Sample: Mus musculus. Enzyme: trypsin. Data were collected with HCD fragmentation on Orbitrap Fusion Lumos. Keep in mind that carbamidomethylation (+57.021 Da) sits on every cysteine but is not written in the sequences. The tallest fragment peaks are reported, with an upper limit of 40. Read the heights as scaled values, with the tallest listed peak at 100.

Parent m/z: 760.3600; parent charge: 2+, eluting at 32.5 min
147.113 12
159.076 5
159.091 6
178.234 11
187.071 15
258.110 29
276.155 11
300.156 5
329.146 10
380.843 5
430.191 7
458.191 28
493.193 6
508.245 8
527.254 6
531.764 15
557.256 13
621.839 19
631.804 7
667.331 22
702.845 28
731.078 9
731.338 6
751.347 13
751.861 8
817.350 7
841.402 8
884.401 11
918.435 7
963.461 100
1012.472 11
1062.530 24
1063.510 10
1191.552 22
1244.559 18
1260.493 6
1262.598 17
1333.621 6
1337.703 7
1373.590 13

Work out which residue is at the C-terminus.
Lysine, symbol K.

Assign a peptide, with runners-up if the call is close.
DAAAEVPSRDTMEK (prob. 0.99)

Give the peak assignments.
147.113 y1; 159.076 a2; 187.071 b2; 258.110 b3; 276.155 y2; 300.156 internal AEV; 329.146 b4; 430.191 a5; 458.191 b5; 508.245 y4; 531.764 y9 2+; 557.256 b6; 631.804 y11 2+; 667.331 y12 2+; 702.845 y13 2+; 751.347 p-H2O 2+; 963.461 y8; 1012.472 b10; 1062.530 y9; 1191.552 y10; 1244.559 b12; 1262.598 y11; 1333.621 y12; 1373.590 b13

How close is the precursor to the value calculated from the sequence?
m/z calculated: 760.3565. Resulting error: +4.6 ppm.

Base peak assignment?
At m/z 963.461: y8, corresponding to the last 8 residues (PSRDTMEK), charge 1+.

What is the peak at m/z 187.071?
The signal at m/z 187.071 is annotated b2: the first 2 residues (DA), charge 1+.